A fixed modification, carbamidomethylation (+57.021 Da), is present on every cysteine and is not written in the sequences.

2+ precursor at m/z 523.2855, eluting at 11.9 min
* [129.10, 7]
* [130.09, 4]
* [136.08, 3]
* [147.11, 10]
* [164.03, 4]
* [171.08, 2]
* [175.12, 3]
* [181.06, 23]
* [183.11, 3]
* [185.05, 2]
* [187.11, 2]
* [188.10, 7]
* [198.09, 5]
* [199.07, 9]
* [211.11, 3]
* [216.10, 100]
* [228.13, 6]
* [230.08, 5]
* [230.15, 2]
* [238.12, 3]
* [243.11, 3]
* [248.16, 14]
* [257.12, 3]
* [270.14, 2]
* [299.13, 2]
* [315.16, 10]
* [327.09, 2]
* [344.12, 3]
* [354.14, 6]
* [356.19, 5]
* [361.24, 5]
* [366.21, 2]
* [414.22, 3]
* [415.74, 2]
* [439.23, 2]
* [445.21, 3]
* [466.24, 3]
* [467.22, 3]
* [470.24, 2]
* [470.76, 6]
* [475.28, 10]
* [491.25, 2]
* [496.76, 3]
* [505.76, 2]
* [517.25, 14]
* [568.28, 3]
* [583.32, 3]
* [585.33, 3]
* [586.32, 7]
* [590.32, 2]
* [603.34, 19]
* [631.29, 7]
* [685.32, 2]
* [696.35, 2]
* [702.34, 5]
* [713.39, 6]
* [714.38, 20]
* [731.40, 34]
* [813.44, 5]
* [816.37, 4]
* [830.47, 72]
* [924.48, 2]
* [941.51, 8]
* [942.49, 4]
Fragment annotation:
147.11	y(1) +K
248.16	y(2) +T
361.24	y(3) +L
475.28	y(4) +N
603.34	y(5) +Q
731.40	y(6) +Q
366.21	y(6)++
830.47	y(7) +V
415.74	y(7)++
216.10	b(2) +SQ
315.16	b(3) +V
685.32	b(6) +QQN
129.10	y(1)-H2O
130.09	y(1)-NH3
230.15	y(2)-H2O
585.33	y(5)-H2O
586.32	y(5)-NH3
713.39	y(6)-H2O
714.38	y(6)-NH3
813.44	y(7)-NH3
470.76	y(8)-H2O++
198.09	b(2)-H2O
199.07	b(2)-NH3
188.10	a(2)
228.13	internal-QV
243.11	internal-QN
257.12	internal-QQ
356.19	internal-QVQ
Best hit: SQVQQNLTK - high, 99%
Modified residues: none | Calculated mass: 1044.5564 Da | Cleavages seen: 7 of 8 | Protein: Protein KTI12 homolog (CELE_Y57G11C.43, Q7YTI4) | Location: 63-71 | Protein's organism: Caenorhabditis elegans | Measured neutral mass: 1044.556 Da | Residues whose order the peaks leave open: S1-Q2

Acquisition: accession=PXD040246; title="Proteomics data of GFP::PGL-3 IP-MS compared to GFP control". Source species: Caenorhabditis elegans. enzyme=trypsin. Fragment spectra were generated by HCD and measured on Orbitrap Exploris 480.